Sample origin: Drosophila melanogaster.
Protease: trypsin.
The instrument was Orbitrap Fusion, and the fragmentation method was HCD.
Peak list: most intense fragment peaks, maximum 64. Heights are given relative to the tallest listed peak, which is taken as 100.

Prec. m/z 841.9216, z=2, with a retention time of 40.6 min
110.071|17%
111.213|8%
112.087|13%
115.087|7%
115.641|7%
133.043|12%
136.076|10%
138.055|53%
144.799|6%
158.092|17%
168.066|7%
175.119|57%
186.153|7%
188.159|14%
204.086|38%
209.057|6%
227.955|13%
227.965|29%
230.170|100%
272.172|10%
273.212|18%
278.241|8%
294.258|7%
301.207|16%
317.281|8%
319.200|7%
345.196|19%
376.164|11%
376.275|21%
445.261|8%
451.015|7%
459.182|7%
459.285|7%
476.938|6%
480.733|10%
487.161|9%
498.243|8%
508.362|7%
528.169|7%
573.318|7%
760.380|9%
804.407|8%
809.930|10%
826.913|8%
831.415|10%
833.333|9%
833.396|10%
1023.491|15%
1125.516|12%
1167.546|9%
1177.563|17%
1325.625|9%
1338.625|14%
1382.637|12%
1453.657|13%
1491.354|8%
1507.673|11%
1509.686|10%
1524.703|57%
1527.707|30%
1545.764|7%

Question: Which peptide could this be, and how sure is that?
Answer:
* [TMT6plex]-AGSAGSGSSSAAGIMSR (prob. 0.99)

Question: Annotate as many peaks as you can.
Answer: 112.087 is immonium R-NH3, 158.092 is y1-NH3+, 175.119 is y1+, 230.170 is cleaved tag, 273.212 is a1+, 301.207 is b1+, 376.164 is y3-NH3+, 445.261 is b3+, 573.318 is b5+, 804.407 is b8+, 1023.491 is y11+, 1167.546 is y13+, 1177.563 is b13+, 1325.625 is y15+, 1382.637 is y16+